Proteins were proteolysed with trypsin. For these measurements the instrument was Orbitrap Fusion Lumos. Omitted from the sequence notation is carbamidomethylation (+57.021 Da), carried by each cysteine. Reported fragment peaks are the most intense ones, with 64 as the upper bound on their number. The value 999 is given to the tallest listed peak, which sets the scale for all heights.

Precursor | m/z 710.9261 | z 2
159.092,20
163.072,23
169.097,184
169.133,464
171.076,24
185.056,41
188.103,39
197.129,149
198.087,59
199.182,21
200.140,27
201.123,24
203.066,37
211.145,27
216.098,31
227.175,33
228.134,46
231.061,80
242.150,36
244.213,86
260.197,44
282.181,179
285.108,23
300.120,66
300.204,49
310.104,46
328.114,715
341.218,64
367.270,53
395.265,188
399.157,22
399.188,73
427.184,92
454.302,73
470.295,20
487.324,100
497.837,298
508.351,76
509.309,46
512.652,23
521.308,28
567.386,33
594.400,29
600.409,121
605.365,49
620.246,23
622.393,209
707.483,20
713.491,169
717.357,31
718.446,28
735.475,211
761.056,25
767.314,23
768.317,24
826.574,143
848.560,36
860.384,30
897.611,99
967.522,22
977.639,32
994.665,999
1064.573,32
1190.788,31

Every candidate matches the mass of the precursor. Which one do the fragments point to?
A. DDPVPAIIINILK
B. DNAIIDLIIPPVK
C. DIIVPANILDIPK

Final answer: A, DDPVPAIIINILK. Matched b and y fragment ions: 12 for A, 0 for B and 0 for C.

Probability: 99%
Peak annotations: 994.665 y9, 328.114 b3, 169.133 internal-PV-CO, 497.837 y9(2+), 622.393 internal-PAIIIN, 395.265 internal-PAII, 169.097 internal-PA, 282.181 internal-PAI, 713.491 y6, 197.129 internal-PV, 826.574 y7, 600.409 y5, 487.324 y4, 897.611 y8, 427.184 b4, 231.061 b2, 508.351 internal-PAIII, 399.188 a4, 454.302 internal-IIIN, 300.120 a3, 341.218 internal-IIN, 228.134 internal-IN, 310.104 b3-H2O, 260.197 y2, 203.066 a2, 227.175 internal-II, 977.639 y9-NH3, 1190.788 y11, 200.140 internal-IN-CO, 199.182 internal-II-CO, 470.295 y4-NH3